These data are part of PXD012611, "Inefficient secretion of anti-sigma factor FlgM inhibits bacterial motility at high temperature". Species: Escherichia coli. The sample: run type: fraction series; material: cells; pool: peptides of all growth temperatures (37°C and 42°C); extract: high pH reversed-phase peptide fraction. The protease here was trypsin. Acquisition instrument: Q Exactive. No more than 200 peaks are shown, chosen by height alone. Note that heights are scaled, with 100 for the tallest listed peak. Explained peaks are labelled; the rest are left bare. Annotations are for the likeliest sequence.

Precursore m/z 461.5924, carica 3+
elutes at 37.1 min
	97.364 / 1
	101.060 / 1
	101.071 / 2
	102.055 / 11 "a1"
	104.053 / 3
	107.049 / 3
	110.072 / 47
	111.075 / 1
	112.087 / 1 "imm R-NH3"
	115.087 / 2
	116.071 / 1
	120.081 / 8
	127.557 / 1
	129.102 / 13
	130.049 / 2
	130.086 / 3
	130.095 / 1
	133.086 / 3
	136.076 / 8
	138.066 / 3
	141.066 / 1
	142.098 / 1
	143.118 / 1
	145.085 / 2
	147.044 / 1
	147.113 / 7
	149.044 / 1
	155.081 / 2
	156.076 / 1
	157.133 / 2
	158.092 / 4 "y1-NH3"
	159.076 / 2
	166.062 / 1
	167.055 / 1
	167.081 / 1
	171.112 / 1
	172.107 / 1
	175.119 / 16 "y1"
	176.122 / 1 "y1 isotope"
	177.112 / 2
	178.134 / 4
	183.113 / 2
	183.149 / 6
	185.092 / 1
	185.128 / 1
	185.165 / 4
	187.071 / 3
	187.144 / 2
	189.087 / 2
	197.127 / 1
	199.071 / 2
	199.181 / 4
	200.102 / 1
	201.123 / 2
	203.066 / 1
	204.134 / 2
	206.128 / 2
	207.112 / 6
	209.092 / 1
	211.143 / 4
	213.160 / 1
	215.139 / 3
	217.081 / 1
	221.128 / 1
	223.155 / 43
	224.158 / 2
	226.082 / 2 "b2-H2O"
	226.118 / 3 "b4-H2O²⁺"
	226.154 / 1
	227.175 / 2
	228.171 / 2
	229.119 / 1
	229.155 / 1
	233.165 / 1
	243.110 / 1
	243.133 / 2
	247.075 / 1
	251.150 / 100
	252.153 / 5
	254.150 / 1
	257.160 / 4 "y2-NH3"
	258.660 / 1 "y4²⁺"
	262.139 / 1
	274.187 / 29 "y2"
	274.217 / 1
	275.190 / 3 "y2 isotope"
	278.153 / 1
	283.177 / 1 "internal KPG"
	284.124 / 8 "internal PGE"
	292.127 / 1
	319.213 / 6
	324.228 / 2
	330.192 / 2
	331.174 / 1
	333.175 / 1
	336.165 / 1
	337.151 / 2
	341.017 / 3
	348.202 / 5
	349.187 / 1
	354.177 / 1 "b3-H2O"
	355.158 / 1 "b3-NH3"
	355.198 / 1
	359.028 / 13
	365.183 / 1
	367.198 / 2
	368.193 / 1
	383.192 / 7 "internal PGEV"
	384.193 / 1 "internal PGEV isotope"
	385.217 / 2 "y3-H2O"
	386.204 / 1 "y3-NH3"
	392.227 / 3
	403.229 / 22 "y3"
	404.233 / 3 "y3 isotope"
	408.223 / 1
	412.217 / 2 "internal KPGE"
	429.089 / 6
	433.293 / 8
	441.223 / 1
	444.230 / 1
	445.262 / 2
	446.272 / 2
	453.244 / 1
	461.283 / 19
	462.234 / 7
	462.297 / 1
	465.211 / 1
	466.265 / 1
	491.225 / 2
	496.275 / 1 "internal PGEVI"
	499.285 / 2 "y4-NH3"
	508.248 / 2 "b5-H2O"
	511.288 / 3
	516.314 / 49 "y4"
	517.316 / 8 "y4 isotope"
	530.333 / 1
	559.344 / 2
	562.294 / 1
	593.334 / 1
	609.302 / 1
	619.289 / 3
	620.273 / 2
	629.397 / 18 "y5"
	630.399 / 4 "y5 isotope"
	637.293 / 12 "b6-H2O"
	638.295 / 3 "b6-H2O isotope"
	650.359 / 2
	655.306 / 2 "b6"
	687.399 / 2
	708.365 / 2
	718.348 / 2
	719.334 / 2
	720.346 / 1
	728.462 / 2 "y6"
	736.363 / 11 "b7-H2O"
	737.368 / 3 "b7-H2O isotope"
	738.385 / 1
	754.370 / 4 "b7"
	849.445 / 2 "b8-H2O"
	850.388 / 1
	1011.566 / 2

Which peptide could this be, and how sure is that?
ENKPGEVILEVR
Chance of being right: 0.99

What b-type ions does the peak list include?
b6 and b7.

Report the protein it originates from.
Galactose/methyl galactoside import ATP-binding protein MglA (mglA, Q8X5D9), residues 258 to 269.

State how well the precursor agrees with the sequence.
The theoretical value, m/z 461.5928, yields a relative error of -0.8 ppm.